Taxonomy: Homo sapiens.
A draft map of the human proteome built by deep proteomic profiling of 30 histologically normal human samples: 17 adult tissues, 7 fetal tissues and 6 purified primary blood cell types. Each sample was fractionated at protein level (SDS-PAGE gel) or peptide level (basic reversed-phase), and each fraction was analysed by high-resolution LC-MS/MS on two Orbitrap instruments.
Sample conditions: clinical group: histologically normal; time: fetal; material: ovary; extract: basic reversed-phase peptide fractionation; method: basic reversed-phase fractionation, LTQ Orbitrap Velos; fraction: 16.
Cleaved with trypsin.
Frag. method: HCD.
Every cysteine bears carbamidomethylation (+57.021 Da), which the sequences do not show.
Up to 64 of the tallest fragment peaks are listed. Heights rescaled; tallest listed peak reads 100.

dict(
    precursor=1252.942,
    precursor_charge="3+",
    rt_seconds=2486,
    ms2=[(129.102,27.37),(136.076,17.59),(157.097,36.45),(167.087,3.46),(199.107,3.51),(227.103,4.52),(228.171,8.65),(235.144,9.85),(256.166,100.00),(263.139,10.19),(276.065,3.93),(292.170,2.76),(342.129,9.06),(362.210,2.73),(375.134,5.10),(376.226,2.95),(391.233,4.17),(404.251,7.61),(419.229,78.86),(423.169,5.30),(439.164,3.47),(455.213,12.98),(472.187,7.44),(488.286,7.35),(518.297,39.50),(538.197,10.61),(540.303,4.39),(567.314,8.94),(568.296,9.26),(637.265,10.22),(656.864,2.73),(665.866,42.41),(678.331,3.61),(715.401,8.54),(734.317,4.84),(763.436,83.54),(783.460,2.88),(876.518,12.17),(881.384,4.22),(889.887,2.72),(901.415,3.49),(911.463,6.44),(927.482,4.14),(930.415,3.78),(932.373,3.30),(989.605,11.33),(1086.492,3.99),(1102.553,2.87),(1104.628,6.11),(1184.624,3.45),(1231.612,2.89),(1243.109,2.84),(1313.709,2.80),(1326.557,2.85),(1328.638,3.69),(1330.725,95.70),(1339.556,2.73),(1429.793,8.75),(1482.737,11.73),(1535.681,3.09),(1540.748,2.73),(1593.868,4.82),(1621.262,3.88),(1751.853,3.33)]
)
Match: (+43.01)-LVYVCDPVLGDKWDGEGSMYVPEDLLPVYKEK - high, 90%
Explained intensity: 88%; Order not shown by the fragments: P7-L9, G10-Y20, P22-E23, P27-V28, K30-K32
Matched peaks: 129.102 (a1) | 136.076 (imm Y) | 157.097 (b1) | 199.107 (int. PE-CO) | 227.103 (int. PE) | 228.171 (a2) | 235.144 (int. VY-CO) | 256.166 (b2) | 263.139 (int. VY) | 276.065 (int. CD) | 342.129 (int. PED) | 362.210 (int. VYV) | 375.134 (int. VCD) | 391.233 (a3) | 404.251 (y3) | 419.229 (b3) | 423.169 (int. YVC) | 439.164 (int. GSMY) | 455.213 (int. PEDL) | 472.187 (int. VCDP) | 488.286 (int. PVYK) | 518.297 (b4) | 538.197 (int. YVCD) | 567.314 (y4) | 568.296 (int. PEDLL) | 656.864 (y11-H2O++) | 665.866 (y11++) | 678.331 (b5) | 715.401 (y12++) | 763.436 (y6) | 876.518 (y7) | 989.605 (y8) | 1102.553 (b9) | 1104.628 (y9) | 1313.709 (y11-NH3) | 1330.725 (y11) | 1429.793 (y12) | 1482.737 (y26++)